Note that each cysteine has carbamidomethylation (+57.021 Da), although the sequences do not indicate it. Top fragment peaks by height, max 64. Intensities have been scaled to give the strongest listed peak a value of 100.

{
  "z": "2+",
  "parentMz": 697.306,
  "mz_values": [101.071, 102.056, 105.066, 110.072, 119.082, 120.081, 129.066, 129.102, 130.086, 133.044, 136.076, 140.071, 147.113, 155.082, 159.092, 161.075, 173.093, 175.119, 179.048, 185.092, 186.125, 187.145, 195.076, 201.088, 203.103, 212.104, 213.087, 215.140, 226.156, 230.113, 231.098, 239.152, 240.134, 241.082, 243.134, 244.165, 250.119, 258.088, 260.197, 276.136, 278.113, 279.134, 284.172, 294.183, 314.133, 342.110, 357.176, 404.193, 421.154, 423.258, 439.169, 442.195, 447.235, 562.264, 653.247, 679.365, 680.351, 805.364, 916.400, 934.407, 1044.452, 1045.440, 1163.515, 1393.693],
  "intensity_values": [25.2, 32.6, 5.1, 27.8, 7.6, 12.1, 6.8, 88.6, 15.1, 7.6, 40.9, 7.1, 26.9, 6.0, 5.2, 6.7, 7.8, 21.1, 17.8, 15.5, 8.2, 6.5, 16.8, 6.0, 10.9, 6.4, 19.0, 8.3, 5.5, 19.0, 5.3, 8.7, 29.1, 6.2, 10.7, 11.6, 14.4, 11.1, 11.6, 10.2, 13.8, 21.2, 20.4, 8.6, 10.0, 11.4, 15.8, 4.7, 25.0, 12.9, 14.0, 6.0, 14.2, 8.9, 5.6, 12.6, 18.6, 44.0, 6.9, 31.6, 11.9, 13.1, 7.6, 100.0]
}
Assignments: 147.113 = y1 +K, 284.172 = y2 +H, 447.235 = y3 +Y, 562.264 = y4 +D, 805.364 = y6 +GW, 934.407 = y7 +E, 1163.515 = y9 +TQ, 231.098 = b2 +ET, 129.102 = y1-H2O, 130.086 = y1-NH3, 916.400 = y7-H2O, 1044.452 = y8-H2O, 1045.440 = y8-NH3, 213.087 = b2-H2O, 314.133 = b3-H2O, 442.195 = b4-H2O, 102.056 = a1, 203.103 = a2, 101.071 = imm Q, 110.072 = imm H, 136.076 = imm Y, 159.092 = imm W
Possible identities:
1. ETTQEGWDYHK (prob. 99%)
Elemental formula: C61H84N16O22
Matched intensity: 45%
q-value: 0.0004
From protein: A-kinase anchor protein SPHKAP (Sphkap, Q6NSW3)
Position in protein: 249-259
Neutral mass: 1392.597 Da

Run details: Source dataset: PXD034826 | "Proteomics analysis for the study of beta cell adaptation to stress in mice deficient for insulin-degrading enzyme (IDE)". The sample was prepared from Mus musculus. Experimental condition: strain: NOD; material: pancreatic islets. The proteins were cleaved with trypsin. Data acquired on timsTOF. The peak lists were processed by MaxQuant, which moves fragments of known charge to their 1+ m/z.